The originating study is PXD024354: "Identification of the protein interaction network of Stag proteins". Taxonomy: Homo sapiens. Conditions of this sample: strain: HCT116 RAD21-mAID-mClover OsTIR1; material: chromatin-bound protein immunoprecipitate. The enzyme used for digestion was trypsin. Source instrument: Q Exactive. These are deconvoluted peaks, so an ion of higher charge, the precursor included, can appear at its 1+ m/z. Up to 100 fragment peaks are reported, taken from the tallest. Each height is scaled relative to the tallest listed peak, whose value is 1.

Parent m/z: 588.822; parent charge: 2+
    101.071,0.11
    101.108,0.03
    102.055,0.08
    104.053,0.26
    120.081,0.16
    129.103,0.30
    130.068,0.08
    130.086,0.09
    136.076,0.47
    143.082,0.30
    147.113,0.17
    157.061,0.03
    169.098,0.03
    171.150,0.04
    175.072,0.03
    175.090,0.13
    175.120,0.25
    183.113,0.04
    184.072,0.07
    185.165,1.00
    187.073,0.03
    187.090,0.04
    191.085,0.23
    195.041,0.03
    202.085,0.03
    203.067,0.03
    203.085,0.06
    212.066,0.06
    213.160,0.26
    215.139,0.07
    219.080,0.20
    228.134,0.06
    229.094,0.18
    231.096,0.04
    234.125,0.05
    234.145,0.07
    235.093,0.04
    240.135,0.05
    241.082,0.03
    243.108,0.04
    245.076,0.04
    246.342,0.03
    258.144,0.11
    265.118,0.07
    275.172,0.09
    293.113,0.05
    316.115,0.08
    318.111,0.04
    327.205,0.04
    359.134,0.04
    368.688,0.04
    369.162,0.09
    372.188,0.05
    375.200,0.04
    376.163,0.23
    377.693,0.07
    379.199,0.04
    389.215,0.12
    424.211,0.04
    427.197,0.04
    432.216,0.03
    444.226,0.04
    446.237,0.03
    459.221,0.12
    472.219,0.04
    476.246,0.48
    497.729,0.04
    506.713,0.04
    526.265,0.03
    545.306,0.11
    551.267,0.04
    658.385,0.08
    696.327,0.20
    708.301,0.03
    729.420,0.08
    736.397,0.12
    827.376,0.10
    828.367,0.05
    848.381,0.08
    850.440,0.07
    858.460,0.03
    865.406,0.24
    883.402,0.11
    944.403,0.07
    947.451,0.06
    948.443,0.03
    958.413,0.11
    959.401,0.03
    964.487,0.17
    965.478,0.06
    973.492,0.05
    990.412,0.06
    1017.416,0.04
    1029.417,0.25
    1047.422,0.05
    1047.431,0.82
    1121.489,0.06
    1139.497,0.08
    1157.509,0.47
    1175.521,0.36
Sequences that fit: {"VLNNFISNQK": "99%"}
Modified residues: none
Theoretical neutral mass: 1175.6299 Da
Intensity explained: 33%
Bonds covered: 7 of 9
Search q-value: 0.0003
Protein: Proliferation marker protein Ki-67 (MKI67, P46013)
Species: Homo sapiens
Explained peaks: 147.113 [y1 +K], 275.172 [y2 +Q], 389.215 [y3 +N], 476.246 [y4 +S], 736.397 [y6 +FI], 850.440 [y7 +N], 964.487 [y8 +N], 213.160 [b2 +VL], 327.205 [b3 +N], 129.103 [y1-H2O], 130.086 [y1-NH3], 258.144 [y2-NH3], 372.188 [y3-NH3], 459.221 [y4-NH3], 947.451 [y8-NH3], 185.165 [a2], 375.200 [internal NFI], 376.163 [internal NNF], 101.071 [immonium Q], 101.108 [immonium K], 120.081 [immonium F]